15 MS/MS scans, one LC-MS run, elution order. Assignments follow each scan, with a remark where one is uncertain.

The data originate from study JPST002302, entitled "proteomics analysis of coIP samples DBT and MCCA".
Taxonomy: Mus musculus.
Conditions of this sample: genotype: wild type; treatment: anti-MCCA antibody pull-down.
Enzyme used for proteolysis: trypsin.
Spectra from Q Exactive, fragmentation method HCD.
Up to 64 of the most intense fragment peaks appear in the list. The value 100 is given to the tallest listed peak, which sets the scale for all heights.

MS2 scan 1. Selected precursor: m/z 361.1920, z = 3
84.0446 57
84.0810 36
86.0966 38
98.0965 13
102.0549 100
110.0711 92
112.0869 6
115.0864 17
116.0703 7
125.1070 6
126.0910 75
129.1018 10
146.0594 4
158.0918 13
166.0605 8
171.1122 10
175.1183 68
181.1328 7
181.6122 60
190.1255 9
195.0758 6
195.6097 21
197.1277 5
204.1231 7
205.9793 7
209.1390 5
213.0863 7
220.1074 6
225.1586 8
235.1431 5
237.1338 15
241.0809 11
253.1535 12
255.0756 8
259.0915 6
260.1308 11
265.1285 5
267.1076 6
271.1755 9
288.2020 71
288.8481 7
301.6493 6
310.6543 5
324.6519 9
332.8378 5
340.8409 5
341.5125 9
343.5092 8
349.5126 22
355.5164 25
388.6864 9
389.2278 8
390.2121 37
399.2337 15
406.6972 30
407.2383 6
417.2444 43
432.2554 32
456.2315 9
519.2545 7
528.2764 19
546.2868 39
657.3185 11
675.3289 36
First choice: (+42.01)-KVHEEEIR, probability 0.90
Molecular formula: C46H76N14O16 | Monoisotopic mass: 1080.5564 Da | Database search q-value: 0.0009 | Source protein: Desmin (Des, P31001) | Residues: 240-247
Peak assignments: 84.0446 is immonium E-H2O; 84.0810 is immonium K-NH3; 86.0966 is immonium L/I; 102.0549 is immonium E; 110.0711 is immonium H; 112.0869 is immonium R-NH3; 158.0918 is y1-NH3; 171.1122 is b1; 175.1183 is y1; 195.6097 is b3-NH3 2+; 204.1231 is b3 2+; 209.1390 is int(VH-CO); 237.1338 is int(VH); 241.0809 is int(EE-H2O); 253.1535 is b2-NH3; 259.0915 is int(EE); 260.1308 is b4-NH3 2+; 267.1076 is int(HE); 271.1755 is y2-NH3; 288.2020 is y2; 324.6519 is b5-NH3 2+; 355.5164 is precursor-NH3 3+; 389.2278 is b3-H2O; 390.2121 is b3-NH3; 399.2337 is y3-H2O; 406.6972 is y6 2+; 407.2383 is b3; 417.2444 is y3; 456.2315 is y7 2+; 519.2545 is b4-NH3; 528.2764 is y4-H2O; 546.2868 is y4; 657.3185 is y5-H2O; 675.3289 is y5

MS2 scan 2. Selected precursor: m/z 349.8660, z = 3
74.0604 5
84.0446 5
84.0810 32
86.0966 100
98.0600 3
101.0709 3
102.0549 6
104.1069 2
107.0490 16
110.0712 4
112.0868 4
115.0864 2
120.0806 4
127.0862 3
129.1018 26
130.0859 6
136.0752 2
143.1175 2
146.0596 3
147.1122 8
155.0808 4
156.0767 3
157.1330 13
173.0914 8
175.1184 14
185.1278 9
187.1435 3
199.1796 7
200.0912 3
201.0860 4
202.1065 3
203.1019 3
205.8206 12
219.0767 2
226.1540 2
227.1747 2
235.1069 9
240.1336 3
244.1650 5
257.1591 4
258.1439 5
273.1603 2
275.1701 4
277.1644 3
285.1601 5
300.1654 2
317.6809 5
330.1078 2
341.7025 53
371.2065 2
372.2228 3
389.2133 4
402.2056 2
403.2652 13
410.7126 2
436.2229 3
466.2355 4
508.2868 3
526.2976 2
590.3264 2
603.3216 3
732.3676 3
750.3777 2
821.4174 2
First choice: ILAEW(+31.99)KQK, probability 0.75
Peak assignments: 74.0604 is y1 2+; 84.0446 is immonium E-H2O; 84.0810 is immonium K-NH3; 86.0966 is immonium L/I; 101.0709 is immonium Q; 102.0549 is immonium E; 129.1018 is y1-H2O; 130.0859 is y1-NH3; 147.1122 is y1; 199.1796 is a2; 227.1747 is b2; 257.1591 is y2-H2O; 258.1439 is y2-NH3; 275.1701 is y2; 402.2056 is y6-H2O 2+; 403.2652 is y3; 603.3216 is y4-H2O; 732.3676 is y5-H2O; 750.3777 is y5; 821.4174 is y6

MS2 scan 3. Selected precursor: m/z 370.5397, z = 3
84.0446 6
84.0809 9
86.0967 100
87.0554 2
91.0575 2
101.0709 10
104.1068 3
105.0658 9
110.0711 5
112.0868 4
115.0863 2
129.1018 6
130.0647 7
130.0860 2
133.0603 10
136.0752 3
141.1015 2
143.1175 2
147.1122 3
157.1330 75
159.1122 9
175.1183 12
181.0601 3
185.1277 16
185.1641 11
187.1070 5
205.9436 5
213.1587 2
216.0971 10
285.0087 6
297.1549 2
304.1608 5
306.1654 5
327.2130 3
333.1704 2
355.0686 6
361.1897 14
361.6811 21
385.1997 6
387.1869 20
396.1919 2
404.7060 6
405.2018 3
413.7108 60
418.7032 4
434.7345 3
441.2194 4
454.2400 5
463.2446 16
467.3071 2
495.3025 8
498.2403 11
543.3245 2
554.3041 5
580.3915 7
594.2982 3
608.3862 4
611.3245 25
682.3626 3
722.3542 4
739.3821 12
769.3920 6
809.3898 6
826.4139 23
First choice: ALVSQLH(+57.02)ER, probability 0.70
Peak assignments: 84.0446 is immonium E-H2O; 86.0967 is immonium L/I; 101.0709 is immonium Q; 110.0711 is immonium H; 112.0868 is immonium R-NH3; 157.1330 is a2; 159.1122 is int(VS-CO); 175.1183 is y1; 185.1277 is b2; 185.1641 is int(LV-CO); 187.1070 is int(VS); 213.1587 is int(LV); 216.0971 is int(SQ); 304.1608 is y2; 306.1654 is y4 2+; 361.1897 is y5-H2O 2+; 361.6811 is y5-NH3 2+; 404.7060 is y6-H2O 2+; 405.2018 is y6-NH3 2+; 413.7108 is y6 2+; 454.2400 is y7-H2O 2+; 463.2446 is y7 2+; 498.2403 is y3; 594.2982 is y4-NH3; 611.3245 is y4; 722.3542 is y5-NH3; 739.3821 is y5; 809.3898 is y6-NH3; 826.4139 is y6

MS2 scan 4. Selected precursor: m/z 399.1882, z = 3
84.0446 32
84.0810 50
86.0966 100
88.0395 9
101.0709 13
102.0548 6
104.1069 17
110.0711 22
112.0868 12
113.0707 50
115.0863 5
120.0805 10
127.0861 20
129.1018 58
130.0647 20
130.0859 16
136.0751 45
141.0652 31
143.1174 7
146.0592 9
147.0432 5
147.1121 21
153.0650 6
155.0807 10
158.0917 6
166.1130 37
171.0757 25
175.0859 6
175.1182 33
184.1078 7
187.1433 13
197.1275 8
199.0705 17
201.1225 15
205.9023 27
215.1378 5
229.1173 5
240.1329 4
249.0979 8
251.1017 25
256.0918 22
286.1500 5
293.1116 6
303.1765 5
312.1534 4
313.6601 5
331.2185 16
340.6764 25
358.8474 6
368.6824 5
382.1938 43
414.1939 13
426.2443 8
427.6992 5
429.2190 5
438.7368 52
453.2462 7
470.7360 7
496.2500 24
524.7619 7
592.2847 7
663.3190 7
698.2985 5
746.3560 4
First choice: (+26.02)-GGDLM(+15.99)AYDRR, probability 0.85
Monoisotopic mass: 1194.5452 Da | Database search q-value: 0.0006 | Source protein: Heterogeneous nuclear ribonucleoprotein K (Hnrnpk, P61979) | Residues: 317-326
Peak assignments: 84.0446 is b1; 86.0966 is immonium L/I; 88.0395 is immonium D; 112.0868 is immonium R-NH3; 113.0707 is a2; 136.0751 is immonium Y; 141.0652 is b2; 158.0917 is y1-NH3; 166.1130 is y2 2+; 175.1182 is y1; 256.0918 is b3; 331.2185 is y2; 340.6764 is y5 2+; 382.1938 is y6-CH4SO 2+; 414.1939 is y6 2+; 429.2190 is y3-NH3; 438.7368 is y7-CH4SO 2+; 470.7360 is y7 2+; 592.2847 is y4-NH3; 663.3190 is y5-NH3

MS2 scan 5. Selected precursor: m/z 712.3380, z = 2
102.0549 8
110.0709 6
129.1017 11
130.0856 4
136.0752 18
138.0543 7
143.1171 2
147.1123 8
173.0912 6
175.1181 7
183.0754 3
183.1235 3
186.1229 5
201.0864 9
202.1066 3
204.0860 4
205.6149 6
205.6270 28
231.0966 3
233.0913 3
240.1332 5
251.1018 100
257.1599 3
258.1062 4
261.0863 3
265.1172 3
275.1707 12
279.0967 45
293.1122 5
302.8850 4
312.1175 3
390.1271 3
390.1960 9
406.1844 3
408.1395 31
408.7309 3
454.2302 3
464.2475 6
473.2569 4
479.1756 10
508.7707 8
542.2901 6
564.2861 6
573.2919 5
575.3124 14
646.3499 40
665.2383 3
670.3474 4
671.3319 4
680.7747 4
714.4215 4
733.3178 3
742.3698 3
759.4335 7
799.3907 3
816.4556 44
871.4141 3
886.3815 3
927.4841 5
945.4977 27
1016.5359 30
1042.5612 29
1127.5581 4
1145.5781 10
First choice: DYEAEGIAK(+57.02)DGAK, probability 0.75
Peak assignments: 102.0549 is immonium E; 129.1017 is y1-H2O; 130.0856 is y1-NH3; 136.0752 is immonium Y; 147.1123 is y1; 173.0912 is int(EA-CO); 183.0754 is int(EA-H2O); 201.0864 is int(EA); 251.1018 is a2; 257.1599 is y3-H2O; 258.1062 is int(AEG); 261.0863 is b2-H2O; 265.1172 is int(YE-CO); 275.1707 is y3; 279.0967 is b2; 293.1122 is int(YE); 390.1271 is b3-H2O; 390.1960 is y4; 408.1395 is b3; 408.7309 is y8 2+; 464.2475 is y9-H2O 2+; 473.2569 is y9 2+; 479.1756 is b4; 508.7707 is y10 2+; 564.2861 is y11-H2O 2+; 573.2919 is y11 2+; 575.3124 is y5; 646.3499 is y6; 665.2383 is b6; 759.4335 is y7; 816.4556 is y8; 927.4841 is y9-H2O; 945.4977 is y9; 1016.5359 is y10; 1127.5581 is y11-H2O; 1145.5781 is y11

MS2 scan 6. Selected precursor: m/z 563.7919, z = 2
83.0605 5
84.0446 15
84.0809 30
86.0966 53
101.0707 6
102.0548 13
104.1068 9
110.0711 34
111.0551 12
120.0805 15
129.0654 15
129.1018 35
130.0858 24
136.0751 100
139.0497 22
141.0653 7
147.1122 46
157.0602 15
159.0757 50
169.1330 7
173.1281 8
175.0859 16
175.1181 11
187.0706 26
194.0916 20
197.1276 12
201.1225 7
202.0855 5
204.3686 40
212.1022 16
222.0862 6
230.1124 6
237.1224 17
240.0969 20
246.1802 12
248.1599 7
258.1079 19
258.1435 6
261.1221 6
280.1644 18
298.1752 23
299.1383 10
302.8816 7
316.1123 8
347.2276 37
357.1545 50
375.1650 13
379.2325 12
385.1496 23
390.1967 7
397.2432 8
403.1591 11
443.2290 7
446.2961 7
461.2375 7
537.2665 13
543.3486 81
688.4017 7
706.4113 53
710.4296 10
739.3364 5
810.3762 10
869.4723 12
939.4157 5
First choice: (+42.01)-GGTYYPVTVK, probability 0.85
Molecular formula: C53H79N11O16 | Monoisotopic mass: 1125.5706 Da | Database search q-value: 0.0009 | Source protein: Methylcrotonoyl-CoA carboxylase beta chain, mitochondrial (Mccc2, Q3ULD5) | Residues: 142-151
Peak assignments: 84.0809 is immonium K-NH3; 129.0654 is a2; 129.1018 is y1-H2O; 130.0858 is y1-NH3; 136.0751 is immonium Y; 139.0497 is b2-H2O; 147.1122 is y1; 157.0602 is b2; 230.1124 is a3; 240.0969 is b3-H2O; 246.1802 is y2; 258.1079 is b3; 280.1644 is int(PVT-H2O); 298.1752 is int(PVT); 347.2276 is y3; 397.2432 is int(PVTV); 403.1591 is b4-H2O; 446.2961 is y4; 461.2375 is int(YPVT); 543.3486 is y5; 688.4017 is y6-H2O; 706.4113 is y6; 869.4723 is y7

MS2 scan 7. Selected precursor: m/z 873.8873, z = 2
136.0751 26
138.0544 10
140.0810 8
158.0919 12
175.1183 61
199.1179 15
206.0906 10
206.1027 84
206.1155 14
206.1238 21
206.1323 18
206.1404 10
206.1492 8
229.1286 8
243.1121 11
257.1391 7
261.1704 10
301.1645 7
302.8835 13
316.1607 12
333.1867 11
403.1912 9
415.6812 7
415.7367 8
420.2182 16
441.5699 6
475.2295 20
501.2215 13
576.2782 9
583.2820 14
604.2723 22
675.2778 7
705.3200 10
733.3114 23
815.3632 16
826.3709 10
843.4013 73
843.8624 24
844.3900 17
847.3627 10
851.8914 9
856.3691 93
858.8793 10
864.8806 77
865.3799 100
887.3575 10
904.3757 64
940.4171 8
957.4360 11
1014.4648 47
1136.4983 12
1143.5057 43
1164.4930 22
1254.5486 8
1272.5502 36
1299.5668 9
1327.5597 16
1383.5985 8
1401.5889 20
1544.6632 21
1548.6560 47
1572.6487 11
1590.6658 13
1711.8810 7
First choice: (+42.01)-RFEEEGNPYYSSAR, probability 0.90
Molecular formula: C76H107N21O27 | Monoisotopic mass: 1745.7645 Da | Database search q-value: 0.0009 | Source protein: Methylcrotonoyl-CoA carboxylase beta chain, mitochondrial (Mccc2, Q3ULD5) | Residues: 512-525
Peak assignments: 136.0751 is immonium Y; 158.0919 is y1-NH3; 175.1183 is y1; 199.1179 is b1; 229.1286 is y2-NH3; 316.1607 is y3-NH3; 333.1867 is y3; 403.1912 is y4-NH3; 420.2182 is y4; 475.2295 is b3; 501.2215 is b8 2+; 576.2782 is a4; 583.2820 is y5; 604.2723 is b4; 705.3200 is a5; 733.3114 is b5; 826.3709 is y7-NH3; 843.4013 is y7; 864.8806 is precursor-H2O 2+; 865.3799 is precursor-NH3 2+; 887.3575 is b7-NH3; 904.3757 is b7; 940.4171 is y8-NH3; 957.4360 is y8; 1014.4648 is y9; 1136.4983 is a9; 1143.5057 is y10; 1164.4930 is b9; 1254.5486 is y11-H2O; 1272.5502 is y11; 1299.5668 is a10; 1327.5597 is b10; 1401.5889 is y12; 1544.6632 is a13; 1548.6560 is y13; 1572.6487 is b13

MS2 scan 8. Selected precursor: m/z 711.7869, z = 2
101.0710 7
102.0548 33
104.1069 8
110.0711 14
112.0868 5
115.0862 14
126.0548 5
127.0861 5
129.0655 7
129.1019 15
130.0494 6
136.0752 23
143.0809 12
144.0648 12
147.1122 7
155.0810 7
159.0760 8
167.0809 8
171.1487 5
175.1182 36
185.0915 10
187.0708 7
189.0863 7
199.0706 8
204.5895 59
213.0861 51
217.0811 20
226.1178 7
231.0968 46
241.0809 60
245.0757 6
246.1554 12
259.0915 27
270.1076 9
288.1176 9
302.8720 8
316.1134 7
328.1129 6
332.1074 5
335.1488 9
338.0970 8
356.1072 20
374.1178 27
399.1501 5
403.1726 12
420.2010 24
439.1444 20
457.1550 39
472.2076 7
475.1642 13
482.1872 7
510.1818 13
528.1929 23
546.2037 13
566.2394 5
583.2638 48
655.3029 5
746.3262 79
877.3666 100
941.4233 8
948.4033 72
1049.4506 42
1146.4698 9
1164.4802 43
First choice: (+42.01)-SEDTAMYFC(+57.02)TR, probability 0.90
Molecular formula: C59H87N15O22S2 | Monoisotopic mass: 1421.5592 Da | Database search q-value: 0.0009 | Source protein: Ig Heavy chain (IgH, A0A0F7W8R9) | Residues: 87-97
Peak assignments: 102.0548 is a1; 112.0868 is immonium R-NH3; 130.0494 is b1; 136.0752 is immonium Y; 175.1182 is y1; 189.0863 is int(DT-CO); 199.0706 is int(DT-H2O); 217.0811 is int(DT); 231.0968 is a2; 241.0809 is b2-H2O; 245.0757 is int(ED); 259.0915 is b2; 270.1076 is int(DTA-H2O); 288.1176 is int(DTA); 356.1072 is b3-H2O; 374.1178 is b3; 457.1550 is b4-H2O; 475.1642 is b4; 528.1929 is b5-H2O; 546.2037 is b5; 566.2394 is y4-NH3; 583.2638 is y4; 746.3262 is y5; 877.3666 is y6; 948.4033 is y7; 1049.4506 is y8; 1146.4698 is y9-H2O; 1164.4802 is y9

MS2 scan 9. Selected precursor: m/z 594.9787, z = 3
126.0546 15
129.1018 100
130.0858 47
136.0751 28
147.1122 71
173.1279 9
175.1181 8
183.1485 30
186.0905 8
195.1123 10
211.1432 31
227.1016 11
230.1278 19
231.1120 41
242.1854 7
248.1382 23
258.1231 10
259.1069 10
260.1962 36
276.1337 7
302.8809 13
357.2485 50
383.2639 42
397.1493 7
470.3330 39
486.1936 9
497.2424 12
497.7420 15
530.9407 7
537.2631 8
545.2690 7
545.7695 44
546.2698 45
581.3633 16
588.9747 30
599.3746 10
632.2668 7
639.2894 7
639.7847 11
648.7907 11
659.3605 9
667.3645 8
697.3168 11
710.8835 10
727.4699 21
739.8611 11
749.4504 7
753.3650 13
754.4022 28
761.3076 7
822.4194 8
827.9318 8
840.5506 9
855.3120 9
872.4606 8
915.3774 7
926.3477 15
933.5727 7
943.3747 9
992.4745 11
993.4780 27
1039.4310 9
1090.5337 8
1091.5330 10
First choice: QFSSAEEAALKEPIIK with a sodium ion in place of a proton (+21.982 Da) (unlocalised), probability 0.90
Source protein: Methylcrotonoyl-CoA carboxylase beta chain, mitochondrial (Mccc2, Q3ULD5) | Residues: 496-511
Peak assignments: 129.1018 is y1-H2O; 130.0858 is y1-NH3; 147.1122 is y1; 242.1854 is y2-H2O; 248.1382 is a2; 258.1231 is b2-H2O; 259.1069 is b2-NH3; 260.1962 is y2; 276.1337 is b2; 470.3330 is y4; 581.3633 is y5-H2O; 588.9747 is precursor-H2O 3+; 599.3746 is y5; 648.7907 is b12-NH3 2+; 667.3645 is y12 2+; 697.3168 is b13-NH3 2+; 710.8835 is y13 2+; 727.4699 is y6; 753.3650 is b14-H2O 2+; 754.4022 is y14 2+; 827.9318 is y15 2+; 840.5506 is y7; 855.3120 is b8-NH3; 915.3774 is a9; 926.3477 is b9-NH3; 943.3747 is b9; 1039.4310 is b10-NH3

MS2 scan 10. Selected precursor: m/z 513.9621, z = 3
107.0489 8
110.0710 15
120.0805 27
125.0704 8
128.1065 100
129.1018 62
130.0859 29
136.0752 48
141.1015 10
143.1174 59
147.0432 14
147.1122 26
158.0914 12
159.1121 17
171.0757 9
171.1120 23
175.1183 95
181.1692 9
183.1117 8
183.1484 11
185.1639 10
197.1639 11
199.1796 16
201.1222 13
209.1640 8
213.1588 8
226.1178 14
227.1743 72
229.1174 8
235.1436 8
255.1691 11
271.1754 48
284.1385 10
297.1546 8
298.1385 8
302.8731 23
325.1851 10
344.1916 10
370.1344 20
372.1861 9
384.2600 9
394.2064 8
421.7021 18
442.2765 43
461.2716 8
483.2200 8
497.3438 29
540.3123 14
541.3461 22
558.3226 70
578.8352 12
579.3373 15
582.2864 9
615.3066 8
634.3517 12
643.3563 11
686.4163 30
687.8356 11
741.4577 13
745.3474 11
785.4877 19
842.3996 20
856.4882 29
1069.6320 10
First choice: (+27.99)-LLESGGGLVKPGGSLK, probability 0.85
Molecular formula: C68H118N18O22 | Monoisotopic mass: 1538.8668 Da | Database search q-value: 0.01
Peak assignments: 129.1018 is y1-H2O; 130.0859 is y1-NH3; 147.1122 is y1; 227.1743 is a2; 255.1691 is b2; 461.2716 is y5; 558.3226 is y6; 578.8352 is y13 2+; 579.3373 is y13 2+ 13C; 634.3517 is y14-H2O 2+; 643.3563 is y14 2+; 686.4163 is y7; 785.4877 is y8; 1069.6320 is y12

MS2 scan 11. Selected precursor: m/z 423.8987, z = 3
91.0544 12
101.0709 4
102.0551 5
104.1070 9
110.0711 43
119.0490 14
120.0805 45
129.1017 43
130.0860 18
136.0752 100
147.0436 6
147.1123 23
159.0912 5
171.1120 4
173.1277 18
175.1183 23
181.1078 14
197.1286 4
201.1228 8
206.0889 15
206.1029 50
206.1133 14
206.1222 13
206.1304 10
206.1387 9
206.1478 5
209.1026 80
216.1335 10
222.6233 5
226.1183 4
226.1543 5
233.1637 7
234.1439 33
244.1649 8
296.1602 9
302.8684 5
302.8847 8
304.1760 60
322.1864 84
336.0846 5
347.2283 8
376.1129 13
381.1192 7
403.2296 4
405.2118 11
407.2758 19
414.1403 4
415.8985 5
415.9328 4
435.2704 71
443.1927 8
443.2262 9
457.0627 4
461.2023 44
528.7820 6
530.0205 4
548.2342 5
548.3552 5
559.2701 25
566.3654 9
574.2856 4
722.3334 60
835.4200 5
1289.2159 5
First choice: HALIIYDD(-18.01)LSK, probability 0.50; or HALIIYD(-18.01)DLSK, probability 0.40
Peak assignments for the leading candidate: 110.0711 is immonium H; 129.1017 is y1-H2O; 130.0860 is y1-NH3; 136.0752 is immonium Y; 147.1123 is y1; 173.1277 is int(LS-CO); 181.1078 is a2; 201.1228 is int(LS); 209.1026 is b2; 216.1335 is y2-H2O; 222.6233 is y4 2+; 234.1439 is y2; 304.1760 is b3-H2O; 322.1864 is b3; 347.2283 is y3; 376.1129 is int(YDD(-18.01)); 407.2758 is a4; 435.2704 is b4; 548.3552 is b5; 559.2701 is y5; 722.3334 is y6; 835.4200 is y7

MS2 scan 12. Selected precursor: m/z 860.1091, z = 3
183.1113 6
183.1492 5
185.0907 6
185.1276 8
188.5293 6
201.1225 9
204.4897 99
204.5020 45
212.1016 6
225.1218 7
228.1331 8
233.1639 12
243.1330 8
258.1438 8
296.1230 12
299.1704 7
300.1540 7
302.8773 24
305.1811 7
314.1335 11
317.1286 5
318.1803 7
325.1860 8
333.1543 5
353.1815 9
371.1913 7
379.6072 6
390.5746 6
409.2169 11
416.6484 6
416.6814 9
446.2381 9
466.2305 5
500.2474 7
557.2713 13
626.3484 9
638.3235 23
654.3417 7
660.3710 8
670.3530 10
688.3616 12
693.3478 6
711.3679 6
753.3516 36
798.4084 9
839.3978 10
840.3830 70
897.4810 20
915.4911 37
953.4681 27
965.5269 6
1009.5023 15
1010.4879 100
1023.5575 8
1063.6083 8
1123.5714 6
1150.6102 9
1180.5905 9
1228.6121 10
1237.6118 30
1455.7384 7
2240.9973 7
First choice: ELGAFGLQVPSELGGLGLSN(+0.98)TQYAR, probability 0.98
Molecular formula: C114H180N30O38 | Monoisotopic mass: 2577.3075 Da | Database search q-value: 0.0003 | Source protein: Very long-chain specific acyl-CoA dehydrogenase, mitochondrial (Acadvl, P50544) | Residues: 139-163
Peak assignments: 183.1113 is int(LS-H2O); 185.0907 is int(PS); 201.1225 is int(LS); 225.1218 is b2-H2O; 228.1331 is int(QV); 243.1330 is b2; 258.1438 is int(GLS); 296.1230 is int(PSE-H2O); 299.1704 is int(GLQ); 300.1540 is b3; 314.1335 is int(PSE); 318.1803 is int(FGL); 325.1860 is int(QVP); 333.1543 is int(GAFG); 353.1815 is b4-H2O; 371.1913 is b4; 409.2169 is y3; 446.2381 is int(FGLQ); 500.2474 is b5-H2O; 557.2713 is b6-H2O; 638.3235 is y5; 660.3710 is a7; 670.3530 is b7-H2O; 688.3616 is b7; 753.3516 is y6; 798.4084 is b8-H2O; 840.3830 is y7; 897.4810 is b9-H2O; 915.4911 is b9; 953.4681 is y8; 1010.4879 is y9; 1123.5714 is y10; 1180.5905 is y11; 1228.6121 is b12; 1237.6118 is y12; 1455.7384 is b15

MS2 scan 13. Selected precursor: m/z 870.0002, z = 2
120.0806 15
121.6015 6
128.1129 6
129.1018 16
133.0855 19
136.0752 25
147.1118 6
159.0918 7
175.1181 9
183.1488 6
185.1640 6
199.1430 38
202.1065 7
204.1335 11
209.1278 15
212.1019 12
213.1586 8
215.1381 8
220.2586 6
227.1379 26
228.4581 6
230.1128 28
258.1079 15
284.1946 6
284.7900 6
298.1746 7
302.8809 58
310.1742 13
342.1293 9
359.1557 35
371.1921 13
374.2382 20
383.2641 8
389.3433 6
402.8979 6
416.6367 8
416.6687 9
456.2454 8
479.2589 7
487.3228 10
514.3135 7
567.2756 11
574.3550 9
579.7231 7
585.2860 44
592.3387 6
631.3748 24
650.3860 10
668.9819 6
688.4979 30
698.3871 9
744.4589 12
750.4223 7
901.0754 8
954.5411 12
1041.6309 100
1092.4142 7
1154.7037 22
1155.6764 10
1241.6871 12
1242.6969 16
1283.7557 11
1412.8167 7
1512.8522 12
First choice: (+42.01)-AITQELPSLLGSIGLGK, probability 0.85
Molecular formula: C78H135N19O25 | Monoisotopic mass: 1737.9877 Da | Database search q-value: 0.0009 | Source protein: Sarcalumenin (Srl, Q7TQ48) | Residues: 433-449
Peak assignments: 129.1018 is y1-H2O; 147.1118 is y1; 199.1430 is a2; 204.1335 is y2; 209.1278 is b2-H2O; 212.1019 is int(TQ-H2O); 215.1381 is int(IT); 227.1379 is b2; 230.1128 is int(TQ); 258.1079 is int(QE); 284.1946 is int(LLG); 298.1746 is int(LPS); 310.1742 is b3-H2O; 359.1557 is int(TQE); 371.1921 is int(QEL); 374.2382 is y4; 456.2454 is b4; 487.3228 is y5; 567.2756 is b5-H2O; 574.3550 is y6; 585.2860 is b5; 631.3748 is y7; 744.4589 is y8; 1041.6309 is y11; 1154.7037 is y12; 1283.7557 is y13; 1512.8522 is y15

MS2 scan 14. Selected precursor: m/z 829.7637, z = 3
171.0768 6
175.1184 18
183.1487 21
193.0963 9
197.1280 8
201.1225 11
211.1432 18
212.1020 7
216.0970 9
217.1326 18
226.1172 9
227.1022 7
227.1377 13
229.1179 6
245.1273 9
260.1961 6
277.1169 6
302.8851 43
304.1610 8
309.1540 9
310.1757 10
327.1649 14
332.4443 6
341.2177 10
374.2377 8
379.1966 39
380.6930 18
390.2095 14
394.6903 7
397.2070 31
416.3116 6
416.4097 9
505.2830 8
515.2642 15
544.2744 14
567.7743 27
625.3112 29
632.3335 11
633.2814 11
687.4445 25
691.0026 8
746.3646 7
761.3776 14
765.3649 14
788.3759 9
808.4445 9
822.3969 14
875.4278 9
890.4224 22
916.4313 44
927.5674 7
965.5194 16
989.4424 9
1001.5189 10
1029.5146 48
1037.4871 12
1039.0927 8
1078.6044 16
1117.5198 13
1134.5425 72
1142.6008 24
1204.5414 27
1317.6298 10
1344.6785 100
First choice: HLGLM(+15.99)GYQLLPLPFEELESQR at M+1, probability 0.98
Molecular formula: C113H176N28O33S | Monoisotopic mass: 2485.2675 Da | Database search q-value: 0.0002 | Source protein: Fas-activated serine/threonine kinase (Fastk, Q9JIX9) | Residues: 466-486
Peak assignments: 175.1184 is y1; 183.1487 is int(LP-CO); 211.1432 is int(LP); 216.0970 is int(SQ); 217.1326 is int(PF-CO); 245.1273 is int(PF); 277.1169 is int(FE); 390.2095 is y3; 394.6903 is b7 2+; 515.2642 is b9 2+; 567.7743 is y9 2+; 625.3112 is b6; 632.3335 is y5; 761.3776 is y6; 788.3759 is b7; 890.4224 is y7; 916.4313 is b8; 965.5194 is b9-CH4SO; 1001.5189 is a9; 1029.5146 is b9; 1037.4871 is y8; 1078.6044 is b10-CH4SO; 1117.5198 is y9-NH3; 1134.5425 is y9; 1142.6008 is b10; 1344.6785 is y11

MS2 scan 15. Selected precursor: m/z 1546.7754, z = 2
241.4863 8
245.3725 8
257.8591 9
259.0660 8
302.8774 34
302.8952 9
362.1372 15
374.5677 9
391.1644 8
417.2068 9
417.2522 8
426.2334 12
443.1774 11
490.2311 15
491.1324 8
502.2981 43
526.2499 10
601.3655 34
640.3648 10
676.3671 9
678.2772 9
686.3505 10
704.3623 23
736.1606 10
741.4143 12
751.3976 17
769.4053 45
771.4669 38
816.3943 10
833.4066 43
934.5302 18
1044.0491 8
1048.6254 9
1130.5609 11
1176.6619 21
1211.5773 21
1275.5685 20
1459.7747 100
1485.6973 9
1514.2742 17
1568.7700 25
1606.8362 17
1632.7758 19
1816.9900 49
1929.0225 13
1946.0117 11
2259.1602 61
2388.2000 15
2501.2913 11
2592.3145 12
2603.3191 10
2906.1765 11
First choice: KM(+15.99)DVTIEPSEEPLFPADELYGIVGANLK at M+1, probability 0.99
Molecular formula: C139H219N31O46S | Monoisotopic mass: 3090.5471 Da | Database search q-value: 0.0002 | Source protein: Methylcrotonoyl-CoA carboxylase beta chain, mitochondrial (Mccc2, Q3ULD5) | Residues: 299-326
Peak assignments: 362.1372 is int(M(+15.99)DV); 391.1644 is b3; 426.2334 is b4-CH4SO; 443.1774 is int(EPSE); 490.2311 is b4; 502.2981 is y5; 526.2499 is int(PADEL); 601.3655 is y6; 640.3648 is b6-CH4SO; 676.3671 is a6; 686.3505 is b6-H2O; 704.3623 is b6; 769.4053 is b7-CH4SO; 771.4669 is y8; 833.4066 is b7; 934.5302 is y9; 1176.6619 is y11; 1211.5773 is b11-CH4SO; 1275.5685 is b11; 1459.7747 is y14; 1485.6973 is b13; 1514.2742 is precursor-CH4SO 2+; 1568.7700 is b14-CH4SO; 1606.8362 is y15; 1632.7758 is b14; 1816.9900 is y17; 1929.0225 is y18-NH3; 1946.0117 is y18; 2259.1602 is y21; 2388.2000 is y22; 2501.2913 is y23